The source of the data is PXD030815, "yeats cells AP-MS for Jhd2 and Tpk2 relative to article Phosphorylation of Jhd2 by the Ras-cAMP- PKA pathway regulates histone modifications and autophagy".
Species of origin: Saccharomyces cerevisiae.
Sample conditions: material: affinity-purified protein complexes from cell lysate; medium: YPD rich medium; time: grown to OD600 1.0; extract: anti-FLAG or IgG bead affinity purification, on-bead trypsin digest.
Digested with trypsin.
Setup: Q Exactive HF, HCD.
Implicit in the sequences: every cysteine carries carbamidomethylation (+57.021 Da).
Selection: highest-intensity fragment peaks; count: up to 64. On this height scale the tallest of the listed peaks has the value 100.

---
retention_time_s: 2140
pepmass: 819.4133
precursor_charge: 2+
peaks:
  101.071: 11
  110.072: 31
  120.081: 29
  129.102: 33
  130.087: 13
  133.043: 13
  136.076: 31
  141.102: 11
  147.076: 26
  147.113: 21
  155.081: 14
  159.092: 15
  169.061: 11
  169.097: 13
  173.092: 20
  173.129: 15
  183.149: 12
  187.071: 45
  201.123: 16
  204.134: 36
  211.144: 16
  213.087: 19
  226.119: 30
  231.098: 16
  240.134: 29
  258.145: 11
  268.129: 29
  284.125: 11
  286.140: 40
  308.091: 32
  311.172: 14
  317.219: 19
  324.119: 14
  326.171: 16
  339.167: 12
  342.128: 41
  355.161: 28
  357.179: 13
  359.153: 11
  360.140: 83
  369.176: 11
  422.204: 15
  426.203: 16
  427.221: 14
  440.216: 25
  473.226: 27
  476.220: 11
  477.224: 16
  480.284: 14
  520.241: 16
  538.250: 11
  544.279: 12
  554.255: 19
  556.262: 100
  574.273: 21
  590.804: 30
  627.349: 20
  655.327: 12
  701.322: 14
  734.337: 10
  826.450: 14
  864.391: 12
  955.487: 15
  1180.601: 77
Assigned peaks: {"147.11": "y1", "204.13": "y2", "317.22": "y3", "480.28": "y4", "627.35": "y5", "826.45": "y7", "955.49": "y8", "1180.60": "y10", "590.80": "y10++", "187.07": "b2", "286.14": "b3", "357.18": "b4", "129.10": "y1-H2O", "130.09": "y1-NH3", "169.06": "b2-H2O", "268.13": "b3-H2O", "339.17": "b4-H2O", "440.22": "b5-H2O", "258.15": "a3", "355.16": "int(PQE)", "554.26": "int(PQEAQ)", "701.32": "int(PQEAQF)", "101.07": "imm Q", "120.08": "imm F", "136.08": "imm Y"}
Suggested sequence: EGVATPQEAQFYLGK
Confidence in the match: almost certain, 99%
Elemental formula: C74H112N18O24; Theoretical neutral mass: 1636.8097 Da; Bond coverage: 11 of 14; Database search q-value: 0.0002; Source protein: Large ribosomal subunit protein eL33B (RPL33B, P41056); Organism: Saccharomyces cerevisiae; Neutral mass: 1636.812 Da; Termini: one end was not made by the enzyme